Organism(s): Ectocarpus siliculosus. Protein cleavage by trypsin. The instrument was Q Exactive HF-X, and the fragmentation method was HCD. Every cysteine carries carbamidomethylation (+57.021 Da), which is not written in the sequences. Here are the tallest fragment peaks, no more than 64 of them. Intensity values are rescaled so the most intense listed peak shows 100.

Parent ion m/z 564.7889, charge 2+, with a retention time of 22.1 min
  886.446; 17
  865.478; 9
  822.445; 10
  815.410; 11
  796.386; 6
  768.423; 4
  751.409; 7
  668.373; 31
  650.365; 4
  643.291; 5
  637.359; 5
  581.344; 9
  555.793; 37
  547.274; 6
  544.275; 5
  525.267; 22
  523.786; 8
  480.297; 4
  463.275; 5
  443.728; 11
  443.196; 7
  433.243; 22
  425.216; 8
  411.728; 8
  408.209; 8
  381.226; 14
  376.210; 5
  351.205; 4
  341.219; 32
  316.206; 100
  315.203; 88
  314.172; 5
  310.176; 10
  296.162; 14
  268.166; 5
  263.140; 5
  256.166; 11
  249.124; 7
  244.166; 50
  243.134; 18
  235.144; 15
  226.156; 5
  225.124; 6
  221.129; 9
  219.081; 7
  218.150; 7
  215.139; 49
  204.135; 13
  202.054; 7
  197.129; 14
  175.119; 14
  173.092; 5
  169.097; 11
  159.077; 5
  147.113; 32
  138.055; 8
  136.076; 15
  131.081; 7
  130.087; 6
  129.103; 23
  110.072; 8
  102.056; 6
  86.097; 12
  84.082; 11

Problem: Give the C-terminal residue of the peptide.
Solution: Lysine (K)

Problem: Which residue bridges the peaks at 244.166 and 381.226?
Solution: Gap: 137.060 | Match: histidine (H) | Residue mass: 137.059

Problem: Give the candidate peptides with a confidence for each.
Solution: ELAM(ox)STVHPK, 99%

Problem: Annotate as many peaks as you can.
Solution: y1 at 147.113, y2 at 244.166, y3 at 381.226, y4 at 480.297, y5 at 581.344, y6 at 668.373, y7 at 815.410, y7++ at 408.209, y8 at 886.446, y8++ at 443.728, b2 at 243.134, b3 at 314.172, y1-H2O at 129.103, y1-NH3 at 130.087, y2-H2O at 226.156, y6-H2O at 650.365, y7-CH4SO at 751.409, y7-CH4SO++ at 376.210, y8-CH4SO at 822.445, y8-CH4SO++ at 411.728, b2-H2O at 225.124, b3-H2O at 296.162, b4-H2O at 443.196, a1 at 102.056, a2 at 215.139, int STVH at 425.216, immonium K-NH3 at 84.082, immonium L/I at 86.097, immonium H at 110.072
Probably co-isolated: YVPPSKDPPK/2 at m/z 564.31, with b2 at 263.140, y3 at 341.219, b5 at 544.275, y7 at 768.423, y8 at 865.478